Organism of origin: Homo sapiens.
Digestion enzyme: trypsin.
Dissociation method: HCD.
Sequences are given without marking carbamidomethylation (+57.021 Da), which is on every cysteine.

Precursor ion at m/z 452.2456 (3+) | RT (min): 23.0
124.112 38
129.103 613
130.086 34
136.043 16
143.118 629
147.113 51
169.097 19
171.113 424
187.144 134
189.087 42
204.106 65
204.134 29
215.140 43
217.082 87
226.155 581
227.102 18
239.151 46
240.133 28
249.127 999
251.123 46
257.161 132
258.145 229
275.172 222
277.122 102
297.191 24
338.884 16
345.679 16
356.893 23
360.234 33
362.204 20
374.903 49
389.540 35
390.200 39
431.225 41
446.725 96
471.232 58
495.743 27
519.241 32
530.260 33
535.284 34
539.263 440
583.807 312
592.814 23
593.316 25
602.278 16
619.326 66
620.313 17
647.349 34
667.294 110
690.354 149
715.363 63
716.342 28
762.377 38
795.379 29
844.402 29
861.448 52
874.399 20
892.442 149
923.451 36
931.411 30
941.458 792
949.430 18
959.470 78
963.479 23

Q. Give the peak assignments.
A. 129.103 y1-H2O+ | 130.086 y1-NH3+ | 143.118 a2+ | 147.113 y1+ | 169.097 internal-AP | 171.113 b2+ | 187.144 internal-LT-CO | 215.140 internal-LT | 226.155 internal-PK | 227.102 internal-PE | 257.161 y2-H2O+ | 258.145 y2-NH3+ | 275.172 y2+ | 297.191 internal-APK | 390.200 y3+ | 471.232 y8-H2O++ | 519.241 y4+ | 535.284 y9-H2O++ | 583.807 y10-H2O++ | 592.814 y10++ | 593.316 y10++ isotope | 602.278 y5-H2O+ | 619.326 y11-H2O++ | 715.363 y6-H2O+ | 716.342 y6-NH3+ | 844.402 y7-H2O+ | 941.458 y8-H2O+ | 959.470 y8+

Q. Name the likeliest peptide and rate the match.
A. VAPKPELTEDQK [99%]

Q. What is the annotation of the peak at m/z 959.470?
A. Peak m/z 959.470 -> y8+: the last 8 residues (PELTEDQK), charge 1+.